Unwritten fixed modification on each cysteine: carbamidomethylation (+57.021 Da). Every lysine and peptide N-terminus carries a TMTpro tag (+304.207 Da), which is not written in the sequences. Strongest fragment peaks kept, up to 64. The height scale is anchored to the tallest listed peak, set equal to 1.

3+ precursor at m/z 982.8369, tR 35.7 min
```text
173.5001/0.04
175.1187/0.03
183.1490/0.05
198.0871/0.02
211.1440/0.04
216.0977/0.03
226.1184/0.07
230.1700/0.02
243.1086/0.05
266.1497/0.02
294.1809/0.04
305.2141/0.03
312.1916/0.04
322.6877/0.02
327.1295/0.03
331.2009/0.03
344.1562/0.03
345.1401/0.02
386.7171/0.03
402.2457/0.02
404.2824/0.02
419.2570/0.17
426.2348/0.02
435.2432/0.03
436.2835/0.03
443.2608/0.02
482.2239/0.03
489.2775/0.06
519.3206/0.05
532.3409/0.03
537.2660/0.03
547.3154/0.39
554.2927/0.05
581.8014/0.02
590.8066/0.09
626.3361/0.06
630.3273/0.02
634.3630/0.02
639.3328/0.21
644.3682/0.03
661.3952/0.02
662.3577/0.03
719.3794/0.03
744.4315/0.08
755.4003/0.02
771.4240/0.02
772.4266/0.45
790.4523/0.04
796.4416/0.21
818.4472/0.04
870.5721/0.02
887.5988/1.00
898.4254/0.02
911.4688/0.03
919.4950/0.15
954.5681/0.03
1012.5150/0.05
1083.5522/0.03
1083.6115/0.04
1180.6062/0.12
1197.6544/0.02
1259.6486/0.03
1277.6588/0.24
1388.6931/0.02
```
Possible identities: {"NQPQPLTNQSEQPPATDGLHSNLR": "99%"}
PTMs: only the fixed ones
Molecular formula: C118[13C]7H201N37[15N]2O43
Calculated mass: 2945.4916 Da
Intensity explained: 64%
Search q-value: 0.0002
From protein: Pleckstrin homology domain-containing family D member 1 (Plekhd1, B1WBU8)
Observed mass: 2945.489 Da
Order taken from the database: P5-T7, Q9-Q12, G18-L19, N22-L23
Matched peaks: y1 = 175.1187, y3 = 402.2457, y4 = 489.2775, y5 = 626.3361, y7 = 796.4416, y8 = 911.4688, y9 = 1012.5150, y10 = 1083.5522, y11 = 1180.6062, y11 2+ = 590.8066, y12 = 1277.6588, y12 2+ = 639.3328, b1 = 419.2570, b2 = 547.3154, b3 = 644.3682, b4 = 772.4266, b7 = 1083.6115, b8 = 1197.6544, y11-H2O 2+ = 581.8014, y12-H2O = 1259.6486, y12-H2O 2+ = 630.3273, y13-NH3 = 1388.6931, b4-NH3 = 755.4003, a2 = 519.3206, a4 = 744.4315, int. PL-CO = 183.1490, int. TN-H2O = 198.0871, int. PL = 211.1440, int. TN = 216.0977, int. QP = 226.1184, int. NQ = 243.1086, int. PPA = 266.1497, int. PLT-H2O = 294.1809, int. PLT = 312.1916, int. QSE-H2O = 327.1295, int. TNQ = 344.1562, int. QSE = 345.1401, int. PLTN = 426.2348, int. PPATD = 482.2239, int. PLTNQ = 554.2927, intact tag = 305.2141

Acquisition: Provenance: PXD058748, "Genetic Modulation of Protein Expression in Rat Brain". Sample source (organism): Rattus norvegicus. The sample: material: whole brain. The peptides result from digestion with trypsin. Which instrument and fragmentation? Orbitrap Fusion and HCD.